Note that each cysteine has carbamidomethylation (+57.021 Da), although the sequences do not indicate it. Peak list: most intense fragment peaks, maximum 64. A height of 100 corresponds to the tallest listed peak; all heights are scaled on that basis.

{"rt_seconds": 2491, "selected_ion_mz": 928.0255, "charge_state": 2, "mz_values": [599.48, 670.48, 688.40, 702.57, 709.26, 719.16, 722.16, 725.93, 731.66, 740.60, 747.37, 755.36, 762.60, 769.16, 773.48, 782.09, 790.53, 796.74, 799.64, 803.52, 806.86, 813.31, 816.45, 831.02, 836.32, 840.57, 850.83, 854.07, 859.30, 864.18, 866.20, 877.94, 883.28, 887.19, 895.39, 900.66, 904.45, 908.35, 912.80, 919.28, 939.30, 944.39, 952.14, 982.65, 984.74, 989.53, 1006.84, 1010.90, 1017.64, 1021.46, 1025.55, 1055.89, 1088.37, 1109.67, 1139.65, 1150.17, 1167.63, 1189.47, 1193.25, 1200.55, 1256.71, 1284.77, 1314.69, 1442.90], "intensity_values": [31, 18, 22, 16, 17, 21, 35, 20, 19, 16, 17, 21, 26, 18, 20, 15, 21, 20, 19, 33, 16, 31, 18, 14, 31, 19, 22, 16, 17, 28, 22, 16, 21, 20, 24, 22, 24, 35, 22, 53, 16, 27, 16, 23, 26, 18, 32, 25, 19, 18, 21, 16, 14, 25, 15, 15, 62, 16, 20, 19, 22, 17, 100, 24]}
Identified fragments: 599.48 [y5]; 982.65 [y10]; 1167.63 [y13]; 1314.69 [y14]; 1442.90 [y15]; 722.16 [y15++]; 836.32 [y17++]; 688.40 [b6]; 944.39 [b10]; 1256.71 [b14]; 670.48 [y6 or b6-H2O]; 919.28 [parent-H2O++]
Interpretation: AIVEKFGGAASGPAPNIKK
Confidence: very high
Alternatives: none in contention
Modifications: none; Precursor error: +0.1 ppm; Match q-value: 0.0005; Protein's organism: Pogona vitticeps; Observed mass: 1854.036 Da; Stretches of unproven order: A1-I2, V3-E4, G7-A9, S11-A14, P15-K19

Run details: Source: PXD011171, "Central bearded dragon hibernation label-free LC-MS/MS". The sample comes from Pogona vitticeps. Enzymatic digestion was performed using trypsin. Data acquired on Orbitrap Fusion Lumos. Expect fragment mass errors of up to 0.5 m/z.